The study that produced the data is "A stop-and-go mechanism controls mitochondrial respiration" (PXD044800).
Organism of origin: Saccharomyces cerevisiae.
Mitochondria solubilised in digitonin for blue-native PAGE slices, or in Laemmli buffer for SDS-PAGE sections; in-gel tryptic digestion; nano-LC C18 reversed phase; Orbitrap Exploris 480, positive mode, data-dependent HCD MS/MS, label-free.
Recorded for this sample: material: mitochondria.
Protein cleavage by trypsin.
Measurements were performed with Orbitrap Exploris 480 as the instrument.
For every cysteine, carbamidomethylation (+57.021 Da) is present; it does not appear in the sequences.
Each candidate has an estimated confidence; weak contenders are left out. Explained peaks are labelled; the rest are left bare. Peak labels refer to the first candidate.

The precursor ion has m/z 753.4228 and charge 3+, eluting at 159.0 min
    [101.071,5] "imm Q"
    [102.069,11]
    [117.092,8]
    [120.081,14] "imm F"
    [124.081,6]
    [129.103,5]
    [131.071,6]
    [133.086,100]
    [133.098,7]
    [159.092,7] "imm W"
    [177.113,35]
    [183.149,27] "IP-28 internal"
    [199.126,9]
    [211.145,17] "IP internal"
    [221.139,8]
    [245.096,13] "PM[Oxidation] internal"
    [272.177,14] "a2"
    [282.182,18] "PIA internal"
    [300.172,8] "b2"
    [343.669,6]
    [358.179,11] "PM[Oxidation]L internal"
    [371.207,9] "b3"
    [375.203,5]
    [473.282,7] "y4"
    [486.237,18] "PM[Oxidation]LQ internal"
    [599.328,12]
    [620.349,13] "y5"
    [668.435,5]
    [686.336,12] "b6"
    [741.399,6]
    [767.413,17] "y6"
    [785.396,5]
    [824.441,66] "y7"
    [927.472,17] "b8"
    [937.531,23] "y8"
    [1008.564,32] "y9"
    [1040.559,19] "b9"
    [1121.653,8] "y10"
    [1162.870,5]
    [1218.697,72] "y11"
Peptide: WLAAPM[Oxidation]LQIPIALGFFNALR
Assignment confidence: high, 99%
Mods: oxidation on M6 | Formula: C109H168N26O24S | Matched intensity: 65% | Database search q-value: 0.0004 | Taxon: Saccharomyces cerevisiae | Measured neutral mass: 2257.247 Da